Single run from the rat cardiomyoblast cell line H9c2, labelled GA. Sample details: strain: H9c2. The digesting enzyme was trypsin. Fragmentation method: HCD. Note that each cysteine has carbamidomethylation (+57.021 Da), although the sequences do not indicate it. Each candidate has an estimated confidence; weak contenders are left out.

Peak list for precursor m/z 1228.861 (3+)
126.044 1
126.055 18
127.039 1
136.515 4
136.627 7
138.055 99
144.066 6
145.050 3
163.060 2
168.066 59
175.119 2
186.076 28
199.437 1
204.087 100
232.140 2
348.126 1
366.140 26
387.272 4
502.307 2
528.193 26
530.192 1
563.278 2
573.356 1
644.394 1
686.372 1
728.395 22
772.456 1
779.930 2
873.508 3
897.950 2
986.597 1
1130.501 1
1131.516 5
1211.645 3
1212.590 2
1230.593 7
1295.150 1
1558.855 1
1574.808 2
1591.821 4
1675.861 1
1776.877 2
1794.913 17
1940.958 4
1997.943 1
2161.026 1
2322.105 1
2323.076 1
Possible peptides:
1) ESN[Glycan:HexNAc4Hex7Fuc1]STSLTQAALLEK (0.90)
Formula: C146H246N22O86
Calculated monoisotopic mass: 3683.5552 Da
Matched intensity: 78%
Observed mass: 3683.561 Da
Fragment annotation: [(138.055, "ox HexNAc fragment"), (144.066, "ox HexNAc fragment"), (168.066, "ox HexNAc-2H2O"), (186.076, "ox HexNAc-H2O"), (204.087, "ox HexNAc"), (366.140, "ox HexHexNAc"), (528.193, "ox Hex2HexNAc"), (573.356, "y5"), (644.394, "y6"), (772.456, "y7"), (873.508, "y8"), (897.950, "Y1++"), (986.597, "y9"), (1591.821, "Y0"), (1794.913, "Y1"), (1940.958, "Y1+Fuc"), (1997.943, "Y2"), (2322.105, "Y4")]